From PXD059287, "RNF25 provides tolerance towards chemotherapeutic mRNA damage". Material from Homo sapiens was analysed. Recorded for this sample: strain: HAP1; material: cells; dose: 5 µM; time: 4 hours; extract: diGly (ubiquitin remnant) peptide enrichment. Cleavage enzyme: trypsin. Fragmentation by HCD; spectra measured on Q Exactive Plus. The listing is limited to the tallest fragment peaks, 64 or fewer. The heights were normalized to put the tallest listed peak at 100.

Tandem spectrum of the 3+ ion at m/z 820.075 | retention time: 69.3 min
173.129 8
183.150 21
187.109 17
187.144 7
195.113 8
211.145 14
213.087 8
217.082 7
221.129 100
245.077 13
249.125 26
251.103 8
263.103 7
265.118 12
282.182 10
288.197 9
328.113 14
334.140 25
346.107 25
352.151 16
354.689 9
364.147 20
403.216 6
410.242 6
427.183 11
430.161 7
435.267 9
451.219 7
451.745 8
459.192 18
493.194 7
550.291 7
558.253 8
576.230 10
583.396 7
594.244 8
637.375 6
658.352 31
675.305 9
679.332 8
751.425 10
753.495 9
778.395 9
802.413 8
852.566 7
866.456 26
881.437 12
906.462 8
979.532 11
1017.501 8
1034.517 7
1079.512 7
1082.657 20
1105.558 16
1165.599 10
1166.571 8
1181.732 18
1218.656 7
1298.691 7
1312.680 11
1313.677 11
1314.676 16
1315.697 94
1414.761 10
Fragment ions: 288.197: y2 +HK[Label:2H(4)] | 435.267: y3 +F | 550.291: y4 +D | 679.332: y5 +E | 778.395: y6 +V | 906.462: y7 +Q | 1034.517: y8 +Q | 1105.558: y9 +A | 1218.656: y10 +L | 1315.697: y11 +P | 658.352: y11^2+ | 1414.761: y12 +V | 249.125: b2 +TF | 364.147: b3 +D | 493.194: b4 +E | 594.244: b5 +T | 1017.501: y8-17 | 1298.691: y11-17 | 576.230: b5-18 | 675.305: b6-18 | 221.129: a2 | 183.150: int. PL-28 | 187.109: int. VS | 211.145: int. PL | 217.082: int. DE-28 | 245.077: int. DE | 263.103: int. FD | 265.118: int. TY | 282.182: int. PLA | 334.140: int. STY-18 | 352.151: int. STY | 410.242: int. PLAQ | 451.219: int. VSTY
Proposed sequence: TFDETVSTYVPLAQQVEDFHK[Label:2H(4)]
Confidence in the match: 0.99
PTMs: a SILAC label on K21
Theoretical neutral mass: 2457.2002 Da
Backbone bonds with an ion: 15 of 20
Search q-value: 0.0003
Observed mass: 2457.203 Da
Order not fixed by the main ion series: T1-F2, V6-Y9, H20-K21